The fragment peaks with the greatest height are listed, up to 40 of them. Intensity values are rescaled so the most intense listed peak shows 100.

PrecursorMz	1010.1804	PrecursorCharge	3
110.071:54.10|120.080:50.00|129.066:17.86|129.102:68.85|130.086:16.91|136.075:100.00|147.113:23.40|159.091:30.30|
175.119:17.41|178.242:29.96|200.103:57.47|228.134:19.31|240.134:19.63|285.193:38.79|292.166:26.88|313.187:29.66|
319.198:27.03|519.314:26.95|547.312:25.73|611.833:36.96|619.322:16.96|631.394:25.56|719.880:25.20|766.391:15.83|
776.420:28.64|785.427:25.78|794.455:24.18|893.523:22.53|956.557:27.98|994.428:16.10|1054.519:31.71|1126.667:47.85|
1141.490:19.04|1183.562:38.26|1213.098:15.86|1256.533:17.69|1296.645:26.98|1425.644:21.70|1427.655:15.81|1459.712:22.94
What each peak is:
110.07  imm. H
120.08  imm. F
129.07  b2
129.10  y1-H2O
130.09  y1-NH3
136.08  imm. Y
147.11  y1
159.09  imm. W
200.10  b3
240.13  int. PAA
285.19  a4
292.17  int. YK
313.19  b4
319.20  y3
519.31  y5
547.31  b11²⁺
611.83  b12²⁺
619.32  int. PAALHE
719.88  b14-H2O²⁺
776.42  b15-H2O²⁺
785.43  b15²⁺
956.56  b10
1054.52  y9
1183.56  y10
1213.10  y21²⁺
1296.65  y11
1459.71  y12
Best candidate: GAAIYKPAALHEFSLYLEGEWYSLTAK (prob. 0.90)
Modified residues: none
Chemical formula: C144H210N32O40
Calculated monoisotopic mass: 3027.5382 Da
Bonds covered: 14 of 26
Probable second peptide in the scan: SGTVFHDSYFNLGYVDVPLLAHVYVSK (3+), giving b9 994.43, y10 1126.67, b10 1141.49, b13 1425.64

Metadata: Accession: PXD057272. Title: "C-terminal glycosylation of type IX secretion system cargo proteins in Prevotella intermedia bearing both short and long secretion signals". organism=Prevotella intermedia ATCC 25611 = DSM 20706. The sample: strain: ATCC 25611; medium: brain-heart infusion and tryptic soy broth with hemin, vitamin K and cysteine; time: 24 h growth. Digestion enzyme: trypsin. For these measurements the instrument was Orbitrap Fusion Lumos.